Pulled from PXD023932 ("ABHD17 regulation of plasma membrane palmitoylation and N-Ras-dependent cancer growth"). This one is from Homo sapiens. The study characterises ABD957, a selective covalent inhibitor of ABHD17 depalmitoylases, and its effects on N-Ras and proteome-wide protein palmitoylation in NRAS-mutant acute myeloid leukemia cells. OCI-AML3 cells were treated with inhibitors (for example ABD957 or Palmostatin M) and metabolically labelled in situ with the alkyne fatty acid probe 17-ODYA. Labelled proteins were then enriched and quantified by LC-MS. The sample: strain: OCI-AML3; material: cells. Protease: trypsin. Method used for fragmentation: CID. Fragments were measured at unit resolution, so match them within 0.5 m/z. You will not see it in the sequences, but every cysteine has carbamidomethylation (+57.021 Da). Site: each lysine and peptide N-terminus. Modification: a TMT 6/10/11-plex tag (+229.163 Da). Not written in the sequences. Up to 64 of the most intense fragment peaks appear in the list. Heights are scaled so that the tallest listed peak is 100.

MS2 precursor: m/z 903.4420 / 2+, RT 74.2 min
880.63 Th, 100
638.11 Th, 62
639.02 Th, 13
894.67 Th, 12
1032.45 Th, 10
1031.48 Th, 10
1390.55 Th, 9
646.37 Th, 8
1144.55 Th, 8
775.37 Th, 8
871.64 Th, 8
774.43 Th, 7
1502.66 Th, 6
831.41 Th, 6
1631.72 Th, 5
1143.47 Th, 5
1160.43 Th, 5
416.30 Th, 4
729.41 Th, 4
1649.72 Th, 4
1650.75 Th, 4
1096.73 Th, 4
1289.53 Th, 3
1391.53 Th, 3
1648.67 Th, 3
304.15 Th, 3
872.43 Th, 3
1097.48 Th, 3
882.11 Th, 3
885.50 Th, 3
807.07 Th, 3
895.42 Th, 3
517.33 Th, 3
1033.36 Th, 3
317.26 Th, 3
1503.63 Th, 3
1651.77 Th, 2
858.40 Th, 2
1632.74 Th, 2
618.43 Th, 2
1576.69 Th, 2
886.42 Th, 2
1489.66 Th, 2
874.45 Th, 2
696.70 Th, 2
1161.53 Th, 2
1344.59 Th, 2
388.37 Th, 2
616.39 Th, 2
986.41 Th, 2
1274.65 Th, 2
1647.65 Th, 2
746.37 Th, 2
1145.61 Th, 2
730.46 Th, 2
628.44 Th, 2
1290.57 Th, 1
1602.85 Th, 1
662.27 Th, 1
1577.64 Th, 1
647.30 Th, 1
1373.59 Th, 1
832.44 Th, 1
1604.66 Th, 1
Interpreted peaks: 304.15 -> y2, 317.26 -> b1, 416.30 -> b2, 517.33 -> b3, 618.43 -> a4, 646.37 -> b4, 647.30 -> b4 13C, 662.27 -> y5, 774.43 -> b5, 775.37 -> y6, 831.41 -> b6, 832.44 -> b6 13C, 874.45 -> a7, 885.50 -> b7-NH3, 894.67 -> precursor-H2O++, 1031.48 -> b8, 1032.45 -> y9, 1033.36 -> y9 13C, 1143.47 -> y10-NH3, 1144.55 -> b9, 1145.61 -> b9 13C, 1160.43 -> y10, 1161.53 -> y10 13C, 1289.53 -> y11, 1290.57 -> y11 13C, 1390.55 -> y12, 1391.53 -> y12 13C, 1489.66 -> y13, 1502.66 -> b12, 1503.63 -> b12 13C, 1631.72 -> b13, 1632.74 -> b13 13C
Sequence: SVTEQGAELS[+27.9949]NEER, probable, 85%
Mass error: +2.9 ppm
Share of listed intensity explained: 37%
Source protein: 14-3-3 protein zeta/delta (YWHAZ, P63104)
Species: Homo sapiens
Precursor neutral mass: 1804.869 Da